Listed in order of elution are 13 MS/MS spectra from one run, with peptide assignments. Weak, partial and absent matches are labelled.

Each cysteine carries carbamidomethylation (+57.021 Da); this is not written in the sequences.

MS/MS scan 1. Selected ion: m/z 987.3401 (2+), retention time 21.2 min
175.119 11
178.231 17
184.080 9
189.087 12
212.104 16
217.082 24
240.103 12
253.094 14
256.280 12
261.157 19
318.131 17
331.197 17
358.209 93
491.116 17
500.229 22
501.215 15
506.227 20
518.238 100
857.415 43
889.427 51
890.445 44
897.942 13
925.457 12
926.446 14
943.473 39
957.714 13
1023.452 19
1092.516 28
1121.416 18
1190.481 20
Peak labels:
m/z 189.087: a2
m/z 212.104: int. NP
m/z 217.082: b2
m/z 261.157: y2
m/z 318.131: b3
m/z 358.209: y3
m/z 500.229: y4-H2O
m/z 501.215: y4-NH3
m/z 518.238: y4
m/z 857.415: y7
m/z 926.446: y8-H3PO4
m/z 1190.481: y10-H3PO4
Best match: SETSS[+79.9663]NPS[+79.9663]S[+79.9663]PEICPNK
Estimated confidence: 40%
Lower-ranked matches: SETS[+79.9663]S[+79.9663]NPSS[+79.9663]PEICPNK (prob. 30%); SETS[+79.9663]SNPS[+79.9663]S[+79.9663]PEICPNK (prob. 15%); anything else (prob. 15%)
Organism: Mus musculus

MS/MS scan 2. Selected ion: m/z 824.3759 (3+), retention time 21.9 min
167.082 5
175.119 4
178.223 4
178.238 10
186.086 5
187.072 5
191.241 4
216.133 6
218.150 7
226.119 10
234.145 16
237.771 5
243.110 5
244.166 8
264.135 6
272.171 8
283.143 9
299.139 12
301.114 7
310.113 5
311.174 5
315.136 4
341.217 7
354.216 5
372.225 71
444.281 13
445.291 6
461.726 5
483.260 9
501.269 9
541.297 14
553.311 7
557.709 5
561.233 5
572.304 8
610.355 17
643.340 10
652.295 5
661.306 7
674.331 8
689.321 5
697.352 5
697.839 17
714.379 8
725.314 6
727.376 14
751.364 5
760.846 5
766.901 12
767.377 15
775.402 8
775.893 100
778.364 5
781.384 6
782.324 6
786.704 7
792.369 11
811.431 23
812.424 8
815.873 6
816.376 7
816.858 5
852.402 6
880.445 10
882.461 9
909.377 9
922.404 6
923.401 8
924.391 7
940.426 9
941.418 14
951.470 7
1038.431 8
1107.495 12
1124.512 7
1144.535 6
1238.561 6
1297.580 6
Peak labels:
m/z 186.086: b2
m/z 218.150: y2
m/z 226.119: int. PGA
m/z 243.110: b3
m/z 301.114: int. ENG
m/z 311.174: int. PAAA
m/z 354.216: y4-H2O
m/z 372.225: y4
m/z 483.260: y5-H2O
m/z 501.269: y5
m/z 572.304: y6
m/z 643.340: y7
m/z 697.352: y8-NH3
m/z 714.379: y8
m/z 811.431: y9
m/z 880.445: y10-H3PO4
m/z 1238.561: y14-H3PO4
Best match: ANGQENGHVKVN[+0.9840]GDAS[+79.9663]PAAAEPGAK picked at isotope +1
Estimated confidence: 70%
Lower-ranked matches: ANGQEN[+0.9840]GHVKVNGDAS[+79.9663]PAAAEPGAK picked at isotope +1 (prob. 10%); AN[+0.9840]GQENGHVKVNGDAS[+79.9663]PAAAEPGAK picked at isotope +1 (prob. 5%)
Organism: Mus musculus

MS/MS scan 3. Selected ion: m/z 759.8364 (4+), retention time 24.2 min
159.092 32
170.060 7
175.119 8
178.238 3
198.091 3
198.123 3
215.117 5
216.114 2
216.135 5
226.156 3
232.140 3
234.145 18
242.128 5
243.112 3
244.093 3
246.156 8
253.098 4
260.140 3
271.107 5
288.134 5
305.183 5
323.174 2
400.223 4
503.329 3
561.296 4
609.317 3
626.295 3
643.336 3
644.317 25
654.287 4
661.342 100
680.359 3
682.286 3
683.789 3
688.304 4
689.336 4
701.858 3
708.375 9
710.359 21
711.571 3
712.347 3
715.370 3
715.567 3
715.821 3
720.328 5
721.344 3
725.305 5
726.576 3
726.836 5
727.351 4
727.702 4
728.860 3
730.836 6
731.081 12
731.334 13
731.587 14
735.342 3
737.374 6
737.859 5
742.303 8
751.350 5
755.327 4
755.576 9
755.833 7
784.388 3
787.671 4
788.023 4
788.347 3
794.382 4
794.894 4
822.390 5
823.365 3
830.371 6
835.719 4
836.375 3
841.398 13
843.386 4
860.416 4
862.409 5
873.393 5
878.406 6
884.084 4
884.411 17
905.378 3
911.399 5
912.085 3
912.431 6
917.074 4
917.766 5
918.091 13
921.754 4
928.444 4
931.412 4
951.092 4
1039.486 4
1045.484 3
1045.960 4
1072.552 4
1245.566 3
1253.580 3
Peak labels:
m/z 159.092: immonium W
m/z 216.135: y2-H2O
m/z 234.145: y2
m/z 260.140: a2
m/z 288.134: b2
m/z 305.183: y3
m/z 561.296: y5
m/z 725.305: b7
m/z 735.342: precursor-H3PO4 4+
m/z 742.303: b14 2+
m/z 755.327: precursor-H2O 4+
m/z 755.576: precursor-NH3 4+
m/z 755.833: precursor-NH3 4+ M+1
m/z 787.671: b21 3+
m/z 843.386: y8-NH3
m/z 860.416: y8
m/z 905.378: b17-H3PO4 2+
m/z 911.399: b24 3+
m/z 917.074: y25 3+
m/z 1253.580: b12
Best match: WTEGGGHSREGVDDQES[+79.9663]LRPSN[+0.9840]QQASK
Estimated confidence: 70%
Lower-ranked matches: WTEGGGHSREGVDDQES[+79.9663]LRPSNQQASK picked at isotope +1 (prob. 5%); anything else (prob. 25%)

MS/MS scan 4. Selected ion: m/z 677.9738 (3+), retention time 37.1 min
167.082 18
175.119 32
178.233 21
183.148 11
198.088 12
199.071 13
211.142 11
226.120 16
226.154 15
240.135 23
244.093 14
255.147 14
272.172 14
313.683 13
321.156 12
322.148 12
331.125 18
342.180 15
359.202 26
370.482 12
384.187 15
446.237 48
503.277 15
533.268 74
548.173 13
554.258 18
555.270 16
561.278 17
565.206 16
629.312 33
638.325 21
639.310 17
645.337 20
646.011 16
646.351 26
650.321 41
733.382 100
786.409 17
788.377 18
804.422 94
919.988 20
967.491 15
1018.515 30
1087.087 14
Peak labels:
m/z 175.119: y1
m/z 198.088: b2-H2O
m/z 199.071: b2-NH3
m/z 244.093: int. QD
m/z 331.125: int. SQD
m/z 342.180: y3-NH3
m/z 359.202: y3
m/z 384.187: b4-H3PO4
m/z 446.237: y4
m/z 533.268: y5
m/z 565.206: b5-H2O
m/z 646.351: y6
m/z 733.382: y7
m/z 786.409: y8-H2O
m/z 804.422: y8
m/z 1018.515: y10
Best match: QSS[+79.9663]VTSQSQDVASLSSPSR picked at isotope +1
Estimated confidence: 35%
Lower-ranked matches: QS[+79.9663]SVTSQSQDVASLSSPSR picked at isotope +1 (prob. 20%); QSSVTS[+79.9663]QSQDVASLSSPSR picked at isotope +1 (prob. 20%); QSSVT[+79.9663]SQSQDVASLSSPSR picked at isotope +1 (prob. 10%); anything else (prob. 15%)
Organism: Mus musculus

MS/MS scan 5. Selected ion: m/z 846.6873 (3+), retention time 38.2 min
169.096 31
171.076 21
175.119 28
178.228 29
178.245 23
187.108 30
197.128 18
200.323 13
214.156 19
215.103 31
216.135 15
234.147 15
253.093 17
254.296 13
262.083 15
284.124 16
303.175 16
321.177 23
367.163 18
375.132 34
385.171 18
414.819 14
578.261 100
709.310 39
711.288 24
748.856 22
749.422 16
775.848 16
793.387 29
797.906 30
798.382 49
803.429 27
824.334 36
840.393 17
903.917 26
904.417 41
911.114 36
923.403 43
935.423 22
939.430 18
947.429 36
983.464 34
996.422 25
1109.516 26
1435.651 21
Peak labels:
m/z 187.108: a2
m/z 215.103: b2
m/z 216.135: y2-H2O
m/z 234.147: y2
m/z 321.177: y3
m/z 375.132: b3
m/z 578.261: y5
m/z 709.310: y6
m/z 824.334: y7
m/z 923.403: y8
Best match: VDCTASGAENSGS[+79.9663]LGKVDMPCSSK picked at isotope +1
Estimated confidence: 40%
Lower-ranked matches: VDCTAS[+79.9663]GAENSGSLGKVDMPCSSK picked at isotope +1 (prob. 25%); VDCTASGAENS[+79.9663]GSLGKVDMPCSSK picked at isotope +1 (prob. 20%); VDCT[+79.9663]ASGAENSGSLGKVDMPCSSK picked at isotope +1 (prob. 5%)
Organism: Mus musculus

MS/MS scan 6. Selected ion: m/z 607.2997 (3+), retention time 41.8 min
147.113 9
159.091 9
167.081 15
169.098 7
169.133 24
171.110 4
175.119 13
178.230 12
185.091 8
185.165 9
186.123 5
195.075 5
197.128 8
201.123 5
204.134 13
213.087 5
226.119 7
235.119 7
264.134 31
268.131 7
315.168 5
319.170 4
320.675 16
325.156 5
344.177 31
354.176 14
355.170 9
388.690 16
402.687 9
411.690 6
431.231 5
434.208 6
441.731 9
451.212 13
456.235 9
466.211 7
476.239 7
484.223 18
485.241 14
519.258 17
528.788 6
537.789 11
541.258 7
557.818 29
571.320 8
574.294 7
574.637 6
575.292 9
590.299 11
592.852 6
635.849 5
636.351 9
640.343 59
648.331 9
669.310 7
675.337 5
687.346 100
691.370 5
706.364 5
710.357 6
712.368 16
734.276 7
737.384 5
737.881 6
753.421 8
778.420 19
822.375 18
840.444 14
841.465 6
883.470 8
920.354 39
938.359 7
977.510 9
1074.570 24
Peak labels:
m/z 167.081: b2-H3PO4
m/z 175.119: y1
m/z 264.134: b3-H3PO4
m/z 320.675: y6 2+
m/z 441.731: b9-H3PO4 2+
m/z 485.241: b10-H3PO4 2+
m/z 528.788: y10-H2O 2+
m/z 537.789: y10 2+
m/z 574.637: precursor-H3PO4 3+
m/z 635.849: y12 2+
m/z 640.343: y6
m/z 648.331: b7-H3PO4
m/z 753.421: y7
m/z 778.420: y15 2+
m/z 977.510: y9
m/z 1074.570: y10
Best match: S[+79.9663]PPSTPVPHSLPPSPSR
Estimated confidence: 95%
Lower-ranked matches: none
Elemental formula: C77H123N22O27P
Error: +5.9 ppm
Termini: one end was not made by the enzyme
Order not fixed by the main ion series: S1-P2, P3-T5, P6-V7, H9-S10, P12-S16

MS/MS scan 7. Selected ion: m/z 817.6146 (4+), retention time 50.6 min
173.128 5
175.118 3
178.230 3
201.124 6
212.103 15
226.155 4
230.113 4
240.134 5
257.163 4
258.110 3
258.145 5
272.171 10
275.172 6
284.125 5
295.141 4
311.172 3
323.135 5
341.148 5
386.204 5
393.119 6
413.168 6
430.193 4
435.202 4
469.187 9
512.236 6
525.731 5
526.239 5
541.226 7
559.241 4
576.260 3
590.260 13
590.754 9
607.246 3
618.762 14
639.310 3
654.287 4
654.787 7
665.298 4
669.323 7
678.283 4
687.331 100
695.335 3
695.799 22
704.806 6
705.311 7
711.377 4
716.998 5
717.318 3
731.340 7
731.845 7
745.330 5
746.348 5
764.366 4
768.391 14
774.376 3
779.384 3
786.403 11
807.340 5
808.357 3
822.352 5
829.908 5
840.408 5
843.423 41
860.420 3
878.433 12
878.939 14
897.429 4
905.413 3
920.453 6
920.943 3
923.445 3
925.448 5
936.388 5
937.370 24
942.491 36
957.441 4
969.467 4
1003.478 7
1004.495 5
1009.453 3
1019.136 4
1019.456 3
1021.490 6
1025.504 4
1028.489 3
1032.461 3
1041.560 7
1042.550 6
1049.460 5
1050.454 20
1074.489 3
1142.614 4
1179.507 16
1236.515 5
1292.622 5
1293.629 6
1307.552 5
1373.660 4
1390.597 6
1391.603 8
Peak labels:
m/z 201.124: y2-NH3
m/z 240.134: b2-H2O
m/z 258.110: int. EAG
m/z 258.145: b2
m/z 311.172: int. VPN
m/z 341.148: int. PDQ
m/z 386.204: int. QSAV
m/z 393.119: int. PNT[+79.9663]
m/z 435.202: y4
m/z 607.246: y6
m/z 678.283: y7
m/z 687.331: y13 2+
m/z 764.366: b7-H3PO4
m/z 807.340: y8
m/z 829.908: y16 2+
m/z 878.433: y17 2+
m/z 878.939: y17 2+ M+1
m/z 936.388: y9
m/z 1021.490: b10-H3PO4
m/z 1025.504: y20-H3PO4 2+
m/z 1049.460: y10
m/z 1074.489: y20 2+
m/z 1373.660: y13
Best match: EKS[+79.9663]PPDQSAVPNT[+79.9663]PPSTPVKLEEAGDGCAK picked at isotope +1
Estimated confidence: 80%
Lower-ranked matches: EKSPPDQS[+79.9663]AVPNT[+79.9663]PPSTPVKLEEAGDGCAK picked at isotope +1 (prob. 10%)

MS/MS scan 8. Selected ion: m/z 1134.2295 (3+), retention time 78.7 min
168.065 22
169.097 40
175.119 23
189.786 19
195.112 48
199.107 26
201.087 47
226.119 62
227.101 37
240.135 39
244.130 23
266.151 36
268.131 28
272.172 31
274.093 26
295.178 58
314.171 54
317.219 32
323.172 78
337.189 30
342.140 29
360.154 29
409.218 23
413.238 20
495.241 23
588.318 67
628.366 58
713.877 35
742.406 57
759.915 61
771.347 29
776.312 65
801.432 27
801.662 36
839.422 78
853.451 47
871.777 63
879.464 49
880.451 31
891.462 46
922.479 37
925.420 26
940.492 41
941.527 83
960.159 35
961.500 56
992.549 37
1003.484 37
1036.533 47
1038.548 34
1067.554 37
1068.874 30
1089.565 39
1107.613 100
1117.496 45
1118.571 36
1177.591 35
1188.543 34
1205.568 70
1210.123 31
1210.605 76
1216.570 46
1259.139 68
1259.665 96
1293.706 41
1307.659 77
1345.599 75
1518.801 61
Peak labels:
m/z 317.219: y3
m/z 342.140: b4-H2O
m/z 360.154: b4
m/z 588.318: y11-NH3 2+
m/z 628.366: y6
m/z 742.406: y7
m/z 759.915: y14 2+
m/z 879.464: y8
m/z 992.549: y9
m/z 1205.568: b12-H3PO4
m/z 1293.706: y12
m/z 1518.801: y14
Best match: NSSAITS[+79.9663]PKGS[+79.9663]LPPAALEPQTTVIHNPVDGIK picked at isotope +1
Estimated confidence: 35%
Lower-ranked matches: NSSAIT[+79.9663]S[+79.9663]PKGSLPPAALEPQTTVIHNPVDGIK picked at isotope +1 (prob. 25%); NSS[+79.9663]AITS[+79.9663]PKGSLPPAALEPQTTVIHNPVDGIK picked at isotope +1 (prob. 10%); NSSAIT[+79.9663]SPKGS[+79.9663]LPPAALEPQTTVIHNPVDGIK picked at isotope +1 (prob. 5%); anything else (prob. 25%)

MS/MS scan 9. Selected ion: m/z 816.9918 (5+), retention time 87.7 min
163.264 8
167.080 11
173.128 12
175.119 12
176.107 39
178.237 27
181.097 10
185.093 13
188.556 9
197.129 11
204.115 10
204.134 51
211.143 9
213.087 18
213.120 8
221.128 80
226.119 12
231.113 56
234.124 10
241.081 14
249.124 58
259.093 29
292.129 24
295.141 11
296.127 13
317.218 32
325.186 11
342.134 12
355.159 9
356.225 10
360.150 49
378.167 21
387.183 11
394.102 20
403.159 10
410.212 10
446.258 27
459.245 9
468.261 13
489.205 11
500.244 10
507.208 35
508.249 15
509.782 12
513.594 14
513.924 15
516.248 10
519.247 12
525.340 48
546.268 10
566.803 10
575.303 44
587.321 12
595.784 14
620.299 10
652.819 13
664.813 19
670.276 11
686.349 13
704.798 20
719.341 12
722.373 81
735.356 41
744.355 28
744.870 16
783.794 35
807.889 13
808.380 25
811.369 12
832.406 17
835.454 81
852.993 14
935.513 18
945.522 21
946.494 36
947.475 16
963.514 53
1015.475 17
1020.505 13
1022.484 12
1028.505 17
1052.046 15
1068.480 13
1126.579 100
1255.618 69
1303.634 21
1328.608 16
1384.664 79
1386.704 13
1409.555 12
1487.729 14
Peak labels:
m/z 211.143: b2
m/z 468.261: y9 2+
m/z 509.782: y10-H3PO4 2+
m/z 525.340: y5
m/z 664.813: y12 2+
m/z 735.356: b14-H3PO4 2+
m/z 832.406: b16-H3PO4 2+
m/z 935.513: y9
m/z 1028.505: b20-H3PO4 2+
m/z 1068.480: b20-H2O 2+
m/z 1303.634: b12
m/z 1328.608: y12
Best match: IPQEPRPSPEGDPS[+79.9663]PPPPPTPMSALVPDT[+79.9663]PPDTPPALK picked at isotope +1
Estimated confidence: 25%
Lower-ranked matches: IPQEPRPSPEGDPS[+79.9663]PPPPPTPMSALVPDTPPDT[+79.9663]PPALK picked at isotope +1 (prob. 15%); IPQEPRPS[+79.9663]PEGDPSPPPPPTPMSALVPDT[+79.9663]PPDTPPALK picked at isotope +1 (prob. 5%); IPQEPRPSPEGDPSPPPPPT[+79.9663]PMSALVPDT[+79.9663]PPDTPPALK picked at isotope +1 (prob. 5%); anything else (prob. 50%)

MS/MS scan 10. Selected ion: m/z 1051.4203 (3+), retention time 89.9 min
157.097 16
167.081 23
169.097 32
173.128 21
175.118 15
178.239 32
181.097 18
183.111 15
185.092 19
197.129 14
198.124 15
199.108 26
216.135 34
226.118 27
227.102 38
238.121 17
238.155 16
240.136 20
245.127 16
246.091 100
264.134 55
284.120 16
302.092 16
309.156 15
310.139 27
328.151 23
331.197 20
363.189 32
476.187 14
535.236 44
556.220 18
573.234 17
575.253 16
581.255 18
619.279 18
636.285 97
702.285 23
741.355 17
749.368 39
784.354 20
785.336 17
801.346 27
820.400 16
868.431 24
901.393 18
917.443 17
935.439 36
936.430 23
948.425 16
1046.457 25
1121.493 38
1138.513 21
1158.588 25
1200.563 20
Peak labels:
m/z 246.091: b2
m/z 310.139: int. PET-H2O
m/z 328.151: int. PET
m/z 363.189: y3
m/z 535.236: y5
m/z 573.234: int. PETMN
m/z 636.285: y6
m/z 749.368: y7
m/z 785.336: b7-H2O
m/z 820.400: y8
m/z 935.439: y9
m/z 1046.457: y10-H2O
m/z 1121.493: y11
Best match: MNVPETMNEVLDMS[+79.9663]DDEGEDAITGDTDK picked at isotope +1
Estimated confidence: 50%
Lower-ranked matches: MNVPET[+79.9663]MNEVLDMSDDEGEDAITGDTDK picked at isotope +1 (prob. 40%)

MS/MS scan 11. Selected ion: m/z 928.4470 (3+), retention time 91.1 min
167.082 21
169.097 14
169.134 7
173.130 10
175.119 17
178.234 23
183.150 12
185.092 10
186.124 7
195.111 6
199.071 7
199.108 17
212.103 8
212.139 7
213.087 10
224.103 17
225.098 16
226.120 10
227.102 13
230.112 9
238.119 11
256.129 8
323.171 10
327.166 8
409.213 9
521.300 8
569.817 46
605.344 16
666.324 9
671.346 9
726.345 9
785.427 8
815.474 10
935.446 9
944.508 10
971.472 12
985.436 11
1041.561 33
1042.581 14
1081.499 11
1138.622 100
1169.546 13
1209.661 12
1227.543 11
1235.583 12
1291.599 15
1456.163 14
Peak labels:
m/z 175.119: y1
m/z 238.119: int. PSA-H2O
m/z 256.129: int. PSA
m/z 323.171: int. PPQ
m/z 521.300: y8 2+
m/z 569.817: y9 2+
m/z 605.344: y10 2+
m/z 815.474: y6
m/z 944.508: y7
m/z 1041.561: y8
m/z 1138.622: y9
m/z 1209.661: y10
m/z 1291.599: b15-H3PO4
Best match: TGSEPS[+79.9663]PPQGGGSLGPSAPPEEIWVLR picked at isotope +1
Estimated confidence: 50%
Lower-ranked matches: TGS[+79.9663]EPSPPQGGGSLGPSAPPEEIWVLR picked at isotope +1 (prob. 15%); T[+79.9663]GSEPSPPQGGGSLGPSAPPEEIWVLR picked at isotope +1 (prob. 10%); TGSEPSPPQGGGS[+79.9663]LGPSAPPEEIWVLR picked at isotope +1 (prob. 10%); anything else (prob. 15%)
Organism: Mus musculus

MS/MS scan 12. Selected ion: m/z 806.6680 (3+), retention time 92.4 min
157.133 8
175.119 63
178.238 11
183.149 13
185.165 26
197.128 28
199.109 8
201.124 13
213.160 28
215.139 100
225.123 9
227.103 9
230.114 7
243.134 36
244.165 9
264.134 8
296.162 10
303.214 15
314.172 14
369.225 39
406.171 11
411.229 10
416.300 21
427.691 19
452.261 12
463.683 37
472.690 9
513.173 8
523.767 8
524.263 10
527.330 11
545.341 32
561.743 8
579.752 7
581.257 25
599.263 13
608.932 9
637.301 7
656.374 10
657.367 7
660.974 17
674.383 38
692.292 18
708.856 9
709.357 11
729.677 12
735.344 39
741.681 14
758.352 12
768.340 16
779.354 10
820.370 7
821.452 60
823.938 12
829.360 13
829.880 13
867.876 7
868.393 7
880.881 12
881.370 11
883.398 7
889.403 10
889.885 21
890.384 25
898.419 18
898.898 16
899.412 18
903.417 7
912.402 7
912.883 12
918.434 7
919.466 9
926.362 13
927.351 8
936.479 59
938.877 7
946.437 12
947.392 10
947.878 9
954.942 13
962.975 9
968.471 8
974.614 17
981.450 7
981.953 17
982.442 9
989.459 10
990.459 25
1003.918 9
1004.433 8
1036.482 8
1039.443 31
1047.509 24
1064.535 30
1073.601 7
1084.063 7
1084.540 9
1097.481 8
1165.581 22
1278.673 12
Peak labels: -
Best match: unassigned

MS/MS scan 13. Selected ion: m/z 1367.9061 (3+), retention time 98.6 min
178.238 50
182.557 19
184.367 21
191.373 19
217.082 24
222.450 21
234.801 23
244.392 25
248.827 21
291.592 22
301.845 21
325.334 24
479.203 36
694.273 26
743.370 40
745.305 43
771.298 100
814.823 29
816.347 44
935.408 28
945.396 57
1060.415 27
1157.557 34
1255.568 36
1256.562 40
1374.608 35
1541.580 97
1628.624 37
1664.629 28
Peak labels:
m/z 217.082: int. SE
m/z 479.203: y4
m/z 694.273: y12-H3PO4 2+
m/z 743.370: b7-H3PO4
m/z 745.305: y6
m/z 771.298: y14-H3PO4 2+
m/z 814.823: y15-H3PO4 2+
m/z 816.347: y7
m/z 935.408: b17-NH3 2+
m/z 945.396: y8
m/z 1060.415: y9
m/z 1255.568: b11
m/z 1256.562: b11 M+1
m/z 1374.608: y25-H3PO4 2+
m/z 1541.580: y14-H3PO4
m/z 1628.624: y15-H3PO4
Best match: TETRS[+79.9663]SVSDLVNSLTSEMLMLSPGS[+79.9663]EEDEAHEGCSR picked at isotope +1
Estimated confidence: 25%
Lower-ranked matches: TETRSS[+79.9663]VSDLVNSLTSEMLMLSPGS[+79.9663]EEDEAHEGCSR picked at isotope +1 (prob. 20%); TET[+79.9663]RSSVSDLVNSLTSEMLMLSPGS[+79.9663]EEDEAHEGCSR picked at isotope +1 (prob. 15%); TETRSSVS[+79.9663]DLVNSLTSEMLMLSPGS[+79.9663]EEDEAHEGCSR picked at isotope +1 (prob. 10%); anything else (prob. 30%)

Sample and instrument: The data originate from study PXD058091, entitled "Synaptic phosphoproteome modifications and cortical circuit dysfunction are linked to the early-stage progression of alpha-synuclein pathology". This sample is of Mus musculus origin. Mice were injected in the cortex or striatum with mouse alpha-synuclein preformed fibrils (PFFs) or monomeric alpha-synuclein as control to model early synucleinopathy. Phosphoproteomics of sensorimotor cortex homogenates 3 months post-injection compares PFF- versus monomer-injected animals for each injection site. Cortex homogenized in ammonium bicarbonate with inhibitors, acetone precipitated, reduced/alkylated (iodoethanol), barocycler trypsin digestion, C18 desalting, PolyMAC phosphopeptide enrichment; nanoLC C18 160-min gradient, Orbitrap Fusion Lumos DDA HCD. Sample details: strain: C57; material: sensorimotor cortex homogenate; treatment: monomeric alpha-synuclein (control); time: 3 months post-injection; extract: phosphopeptide enrichment (PolyMAC). Proteins were proteolysed with trypsin. MS/MS on Orbitrap Fusion Lumos, fragmentation by HCD.